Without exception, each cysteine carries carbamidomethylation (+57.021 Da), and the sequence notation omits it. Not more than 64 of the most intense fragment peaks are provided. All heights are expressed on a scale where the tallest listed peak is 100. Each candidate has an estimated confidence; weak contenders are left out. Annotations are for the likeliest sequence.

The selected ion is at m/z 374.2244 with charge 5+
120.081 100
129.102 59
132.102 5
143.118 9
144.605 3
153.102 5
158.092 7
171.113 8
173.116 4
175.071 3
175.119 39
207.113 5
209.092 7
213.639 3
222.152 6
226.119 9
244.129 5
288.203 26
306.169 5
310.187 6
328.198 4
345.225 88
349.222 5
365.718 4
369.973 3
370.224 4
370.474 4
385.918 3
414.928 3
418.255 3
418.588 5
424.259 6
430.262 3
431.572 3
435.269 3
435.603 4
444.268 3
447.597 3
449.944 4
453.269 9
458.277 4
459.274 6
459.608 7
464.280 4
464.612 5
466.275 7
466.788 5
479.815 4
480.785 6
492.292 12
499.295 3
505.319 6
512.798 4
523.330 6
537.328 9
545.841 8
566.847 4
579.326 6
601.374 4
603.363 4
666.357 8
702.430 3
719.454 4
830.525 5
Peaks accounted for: y1 +R (175.12), y2 +L (288.20), y2²⁺ (144.61), y3 +G (345.23), y3²⁺ (173.12), y4 +F (492.29), y5 +S (579.33), y6 +S (666.36), y12³⁺ (466.28), y13³⁺ +V (499.30), b2 +DK (244.13), b8²⁺ (480.79), b9²⁺ +L (537.33), b10²⁺ +K (601.37), b11³⁺ +S (430.26), b12³⁺ +S (459.27), y1-NH3 (158.09), y3-NH3 (328.20), b2-H2O (226.12), GL-CO internal (143.12), GL internal (171.11), SS internal (175.07), Imm-F (120.08), b12³⁺ M+1 (459.61)
Match: DKKVLRGYLKSSFGLR
Estimated confidence: near certain
Next best: none
Mods: none | Elemental formula: C85H143N25O22 | Error: +0.9 ppm | Protein: Large ribosomal subunit protein eL6 (LOC113503104, A0A7E5WJ27) | Location: 247-262 | Observed mass: 1866.086 Da | Order not fixed by the main ion series: D1-K2, L5-Y8

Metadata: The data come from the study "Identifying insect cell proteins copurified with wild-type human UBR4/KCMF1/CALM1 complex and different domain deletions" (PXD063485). Species of origin: Trichoplusia ni. Sample conditions: strain: High Five cells; material: purified recombinant human UBR4/KCMF1/CALM1 complex with copurified insect proteins; extract: HisTrap affinity and size-exclusion purification. Digestion protease: Asp-N. Fragmentation by HCD; spectra measured on Orbitrap Exploris 480.